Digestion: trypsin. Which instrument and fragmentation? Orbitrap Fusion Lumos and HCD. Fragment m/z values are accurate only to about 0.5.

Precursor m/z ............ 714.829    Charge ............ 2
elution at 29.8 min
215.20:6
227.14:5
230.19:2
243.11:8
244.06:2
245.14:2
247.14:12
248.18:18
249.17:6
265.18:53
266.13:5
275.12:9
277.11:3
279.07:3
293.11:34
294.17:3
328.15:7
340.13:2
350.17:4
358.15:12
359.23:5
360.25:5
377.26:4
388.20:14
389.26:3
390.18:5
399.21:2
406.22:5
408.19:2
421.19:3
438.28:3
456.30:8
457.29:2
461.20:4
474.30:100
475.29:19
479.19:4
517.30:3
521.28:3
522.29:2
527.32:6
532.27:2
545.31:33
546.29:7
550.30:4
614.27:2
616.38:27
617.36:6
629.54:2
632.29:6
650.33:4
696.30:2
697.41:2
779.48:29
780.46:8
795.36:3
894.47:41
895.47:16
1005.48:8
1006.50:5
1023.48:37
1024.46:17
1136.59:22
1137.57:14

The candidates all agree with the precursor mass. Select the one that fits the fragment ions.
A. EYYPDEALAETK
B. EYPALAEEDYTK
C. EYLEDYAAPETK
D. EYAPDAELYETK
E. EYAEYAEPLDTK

EYLEDYAAPETK, labeled C.

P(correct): 99%
Annotation: 248.18 -> y2; 377.26 -> y3; 474.30 -> y4; 545.31 -> y5; 616.38 -> y6; 779.48 -> y7; 894.47 -> y8; 1023.48 -> y9; 1136.59 -> y10; 293.11 -> b2; 406.22 -> b3; 650.33 -> b5; 230.19 -> y2-18; 360.25 -> y3-17; 456.30 -> y4-18; 527.32 -> y5-18; 1005.48 -> y9-18; 275.12 -> b2-18; 388.20 -> b3-18; 517.30 -> b4-18; 632.29 -> b5-18; 795.36 -> b6-18; 265.18 -> a2; 389.26 -> b3-18+i; 475.29 -> y4+i; 546.29 -> y5+i; 617.36 -> y6+i; 780.46 -> y7+i; 895.47 -> y8+i; 1024.46 -> y9+i; 1137.57 -> y10+i